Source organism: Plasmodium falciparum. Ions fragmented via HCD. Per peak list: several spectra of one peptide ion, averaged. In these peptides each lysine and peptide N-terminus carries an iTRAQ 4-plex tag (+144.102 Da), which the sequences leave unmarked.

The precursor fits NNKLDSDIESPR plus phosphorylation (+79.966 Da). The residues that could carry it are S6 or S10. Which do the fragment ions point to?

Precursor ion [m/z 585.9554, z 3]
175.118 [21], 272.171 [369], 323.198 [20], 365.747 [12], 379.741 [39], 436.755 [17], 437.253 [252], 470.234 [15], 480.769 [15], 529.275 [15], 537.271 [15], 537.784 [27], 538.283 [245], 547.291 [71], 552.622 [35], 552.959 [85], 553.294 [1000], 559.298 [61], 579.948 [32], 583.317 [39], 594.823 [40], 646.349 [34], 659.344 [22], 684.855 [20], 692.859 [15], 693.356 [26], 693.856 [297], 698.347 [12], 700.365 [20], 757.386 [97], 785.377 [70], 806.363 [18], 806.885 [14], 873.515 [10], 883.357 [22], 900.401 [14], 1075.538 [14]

Judged by b7^2+ at 538.283, b8^2+ at 594.823 and b9^2+ at 659.344, the fit is to S10 and not to S6. The modified site is S10, giving NNKLDSDIES[Phospho]PR.

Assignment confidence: high, 99%
Peak annotations:
553.294: prec-H3PO4^3+
272.171: y2
693.856: b10-H3PO4^2+
437.253: b5^2+
538.283: b7^2+
785.377: y7-H3PO4
594.823: b8^2+
583.317: y5-H3PO4
379.741: b4^2+
579.948: prec-H2O^3+
659.344: b9^2+
883.357: y7
175.118: y1
700.365: y11-H3PO4^2+
323.198: b3^2+
529.275: b7-H2O^2+
480.769: b6^2+
470.234: y4-H3PO4
900.401: y8-H3PO4
698.347: y6-H3PO4